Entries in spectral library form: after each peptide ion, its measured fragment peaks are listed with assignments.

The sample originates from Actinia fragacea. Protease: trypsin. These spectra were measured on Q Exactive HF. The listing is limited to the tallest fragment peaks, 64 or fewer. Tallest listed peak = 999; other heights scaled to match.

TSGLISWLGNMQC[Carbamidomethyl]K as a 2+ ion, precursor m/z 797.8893
	116.071  61
	120.081  158
	129.102  83 (y1-H2O)
	130.086  76 (y1-NH3)
	136.075  74
	143.117  68
	147.112  94 (y1)
	159.091  85 (imm W)
	161.092  56 (a2)
	163.127  48
	171.076  59 (b2-H2O)
	183.149  69
	189.086  105 (b2)
	200.139  49
	201.123  50 (int(IS))
	215.139  71
	228.097  329 (b3-H2O)
	228.134  68
	246.108  578 (b3)
	258.144  114 (int(SGL))
	303.794  52
	307.143  247 (y2)
	315.129  78
	331.197  546 (a4)
	341.181  143 (b4-H2O)
	359.191  535 (b4)
	371.227  64 (int(SGLI))
	375.202  51
	398.216  51
	417.190  86 (y3-H2O)
	418.175  108 (y3-NH3)
	435.201  115 (y3)
	444.280  139 (a5)
	472.276  69 (b5)
	521.198  49
	538.480  50
	551.865  48
	566.241  120 (y4)
	614.293  51
	680.285  131 (y5)
	692.770  49
	707.438  53
	709.362  50
	720.431  54
	737.304  791 (y6)
	745.368  240
	745.703  203
	746.033  120
	756.632  50
	777.722  139
	778.391  85
	787.730  61
	791.396  67
	791.731  104
	838.317  52
	850.389  578 (y7)
	862.100  50
	1003.555  375
	1019.443  60 (y8-NH3)
	1036.467  414 (y8)
	1106.477  76 (y9-NH3)
	1123.499  999 (y9)
	1188.592  52
	1236.584  454 (y10)
Confidence: almost certain